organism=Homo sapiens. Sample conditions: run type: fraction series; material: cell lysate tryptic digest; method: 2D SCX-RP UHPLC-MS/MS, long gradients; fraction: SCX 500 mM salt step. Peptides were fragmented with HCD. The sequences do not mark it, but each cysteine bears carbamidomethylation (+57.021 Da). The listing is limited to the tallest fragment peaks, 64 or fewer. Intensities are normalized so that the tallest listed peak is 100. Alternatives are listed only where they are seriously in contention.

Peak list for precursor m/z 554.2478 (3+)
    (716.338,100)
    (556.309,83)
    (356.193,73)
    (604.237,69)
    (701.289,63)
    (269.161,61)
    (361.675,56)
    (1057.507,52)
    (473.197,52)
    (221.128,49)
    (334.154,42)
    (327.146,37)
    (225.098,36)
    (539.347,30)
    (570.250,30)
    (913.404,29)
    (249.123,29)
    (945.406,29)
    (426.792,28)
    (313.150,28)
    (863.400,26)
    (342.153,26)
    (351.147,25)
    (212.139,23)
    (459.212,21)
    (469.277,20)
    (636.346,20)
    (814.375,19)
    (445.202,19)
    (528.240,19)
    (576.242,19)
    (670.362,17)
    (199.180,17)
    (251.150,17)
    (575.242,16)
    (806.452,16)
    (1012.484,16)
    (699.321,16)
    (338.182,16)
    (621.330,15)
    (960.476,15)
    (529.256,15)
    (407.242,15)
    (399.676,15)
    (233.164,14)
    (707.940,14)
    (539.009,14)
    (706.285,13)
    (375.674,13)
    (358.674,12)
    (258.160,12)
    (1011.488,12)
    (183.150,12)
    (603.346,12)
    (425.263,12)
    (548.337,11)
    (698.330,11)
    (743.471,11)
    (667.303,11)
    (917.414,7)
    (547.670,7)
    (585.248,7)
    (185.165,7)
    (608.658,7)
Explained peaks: {"internal SH": 225.098, "y2-H2O": 251.150, "y2": 269.161, "y3-H2O": 338.182, "internal GFH": 342.153, "b6 2+": 351.147, "y3": 356.193, "y6 2+": 358.674, "b7 2+": 399.676, "a4": 445.202, "y4": 469.277, "b4": 473.197, "y9 2+": 529.256, "y5": 556.309, "a5": 576.242, "b5": 604.237, "y6-H2O": 698.330, "b6": 701.289, "y6": 716.338, "y7": 863.400, "a8": 917.414, "b8": 945.406, "y9": 1057.507}
Suggested sequence: MGFHMPPFCSISHL
How sure: high
Modifications: only the fixed ones
Matched intensity: 52%
Cleavages seen: 9 of 13
Source protein: Adenosine 5'-monophosphoramidase HINT3 (HINT3, Q9NQE9)
Taxon: Homo sapiens